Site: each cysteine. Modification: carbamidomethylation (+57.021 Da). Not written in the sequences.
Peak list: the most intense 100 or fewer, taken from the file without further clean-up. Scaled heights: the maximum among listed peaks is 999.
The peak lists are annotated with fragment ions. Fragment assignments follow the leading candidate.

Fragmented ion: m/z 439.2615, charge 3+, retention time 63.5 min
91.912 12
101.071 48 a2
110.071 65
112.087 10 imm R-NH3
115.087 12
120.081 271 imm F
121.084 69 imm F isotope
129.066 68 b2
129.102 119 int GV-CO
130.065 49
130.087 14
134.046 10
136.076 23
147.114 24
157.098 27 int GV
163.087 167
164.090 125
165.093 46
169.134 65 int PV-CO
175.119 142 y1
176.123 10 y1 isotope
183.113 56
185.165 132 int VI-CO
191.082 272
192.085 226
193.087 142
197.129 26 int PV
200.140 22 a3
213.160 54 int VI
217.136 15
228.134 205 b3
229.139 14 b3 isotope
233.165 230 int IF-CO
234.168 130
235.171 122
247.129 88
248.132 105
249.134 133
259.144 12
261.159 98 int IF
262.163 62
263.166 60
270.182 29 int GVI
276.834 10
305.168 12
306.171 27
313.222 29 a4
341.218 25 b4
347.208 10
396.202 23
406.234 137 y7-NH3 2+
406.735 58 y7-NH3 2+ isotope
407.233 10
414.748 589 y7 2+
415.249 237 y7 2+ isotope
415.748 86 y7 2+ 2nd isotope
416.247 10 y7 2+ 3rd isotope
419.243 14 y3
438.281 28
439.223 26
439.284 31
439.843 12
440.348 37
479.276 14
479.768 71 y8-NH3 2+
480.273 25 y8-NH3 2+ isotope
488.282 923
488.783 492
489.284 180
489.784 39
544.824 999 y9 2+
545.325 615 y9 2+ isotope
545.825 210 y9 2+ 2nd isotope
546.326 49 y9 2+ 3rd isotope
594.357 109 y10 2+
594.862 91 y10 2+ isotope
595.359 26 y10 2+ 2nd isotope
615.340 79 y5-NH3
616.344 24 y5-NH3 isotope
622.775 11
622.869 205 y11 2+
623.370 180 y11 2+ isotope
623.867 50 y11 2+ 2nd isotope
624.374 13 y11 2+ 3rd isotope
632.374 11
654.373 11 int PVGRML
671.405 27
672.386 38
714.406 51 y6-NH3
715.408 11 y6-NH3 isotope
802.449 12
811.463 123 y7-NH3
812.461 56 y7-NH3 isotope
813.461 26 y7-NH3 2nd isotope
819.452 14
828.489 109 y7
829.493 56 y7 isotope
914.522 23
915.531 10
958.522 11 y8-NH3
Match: AGVIFPVGRMLR [toss-up]; alternatively AGVIFPVGRLMR [toss-up]
Precursor neutral mass: 1314.763 Da

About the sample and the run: The sample comes from Homo sapiens. The sample: strain: U2OS; treatment: hydroxyurea; time: 24 h; extract: His10-SUMO-2 conjugate purification (denaturing). Proteins were cut into peptides with trypsin. Fragmentation method: HCD.